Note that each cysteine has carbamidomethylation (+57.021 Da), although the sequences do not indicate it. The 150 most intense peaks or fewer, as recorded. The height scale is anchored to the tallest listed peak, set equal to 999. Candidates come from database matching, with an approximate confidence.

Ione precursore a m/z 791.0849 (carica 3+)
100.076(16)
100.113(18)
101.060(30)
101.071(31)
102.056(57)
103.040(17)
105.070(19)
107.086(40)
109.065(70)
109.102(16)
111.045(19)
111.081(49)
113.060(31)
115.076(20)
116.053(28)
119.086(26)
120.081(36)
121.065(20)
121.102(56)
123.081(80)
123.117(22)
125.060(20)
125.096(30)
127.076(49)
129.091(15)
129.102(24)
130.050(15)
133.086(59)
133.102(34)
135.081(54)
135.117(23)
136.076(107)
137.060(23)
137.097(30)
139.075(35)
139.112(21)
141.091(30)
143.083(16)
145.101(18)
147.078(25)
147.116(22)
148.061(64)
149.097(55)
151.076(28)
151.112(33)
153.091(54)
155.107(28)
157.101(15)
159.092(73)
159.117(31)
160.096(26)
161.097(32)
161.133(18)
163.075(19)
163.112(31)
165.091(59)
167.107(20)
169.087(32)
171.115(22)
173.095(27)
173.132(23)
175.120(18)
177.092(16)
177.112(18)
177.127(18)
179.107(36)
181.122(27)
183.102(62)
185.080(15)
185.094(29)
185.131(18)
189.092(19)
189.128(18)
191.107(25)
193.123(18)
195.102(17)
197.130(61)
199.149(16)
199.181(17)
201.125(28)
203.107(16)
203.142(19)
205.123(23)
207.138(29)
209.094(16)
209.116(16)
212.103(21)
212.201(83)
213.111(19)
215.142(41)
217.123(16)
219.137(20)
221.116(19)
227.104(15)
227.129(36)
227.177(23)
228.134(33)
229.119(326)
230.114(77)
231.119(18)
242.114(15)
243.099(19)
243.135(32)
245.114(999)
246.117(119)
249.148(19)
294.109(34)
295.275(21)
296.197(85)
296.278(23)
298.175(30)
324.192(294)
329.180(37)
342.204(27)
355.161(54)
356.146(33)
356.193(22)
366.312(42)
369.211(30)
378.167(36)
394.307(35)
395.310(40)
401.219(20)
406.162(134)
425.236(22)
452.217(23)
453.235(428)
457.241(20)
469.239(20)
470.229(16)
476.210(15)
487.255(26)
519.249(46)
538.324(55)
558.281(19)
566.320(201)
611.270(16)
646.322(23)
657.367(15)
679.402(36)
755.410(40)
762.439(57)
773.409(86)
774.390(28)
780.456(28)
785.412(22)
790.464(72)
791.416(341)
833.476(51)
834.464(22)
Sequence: (pyro)-QIVEILTAYASAVGIGTTQVQPE [90%]
Formula: C106H171N25O36
Share of listed intensity explained: 48%
Source protein: MICOS complex subunit MIC60 (IMMT, Q16891)
Protein's organism: Homo sapiens
Neutral mass: 2370.233 Da
Order not shown by the fragments: Q1-V3, A8-Q21
Fragment matches: Q immonium 101.071, E immonium 102.056, y1-H2O 130.050, Y immonium 136.076, y1 148.061, a2 197.130, int. IL-CO 199.181, int. VE-CO 201.125, int. TQ-H2O 212.103, y2-H2O 227.104, int. IL 227.177, int. QV 228.134, int. VE 229.119, int. TQ 230.114, int. TQ M+1 231.119, int. EI 243.135, y2 245.114, y2 M+1 246.117, a3 296.197, b3 324.192, int. TQV 329.180, int. IVE 342.204, y3-H2O 355.161, y3-NH3 356.146, int. QVQ 356.193, b4 453.235, int. TQVQ 457.241, a5 538.324, b5 566.320, b6 679.402, b7-H2O 762.439, b7 780.456, precursor-NH3^3+ 785.412, b8-H2O 833.476, b8-NH3 834.464

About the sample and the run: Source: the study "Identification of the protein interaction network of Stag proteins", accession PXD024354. Species of origin: Homo sapiens. The study maps chromatin-bound STAG1 (SA1) interaction partners in HCT116 cells with and without acute auxin-induced RAD21 (cohesin) degradation. SA1 immunoprecipitations from untreated, auxin-treated, control siRNA and SA1 siRNA cells, plus IgG mock pulldowns, were compared by label-free quantification in three biological replicates. Sample conditions: strain: HCT116 RAD21-mAID-mClover OsTIR1; material: chromatin-bound protein immunoprecipitate. The protease here was trypsin. Instrument | Q Exactive. Peaks come from MaxQuant's processed lists, in which most multiply charged fragments are given as 1+.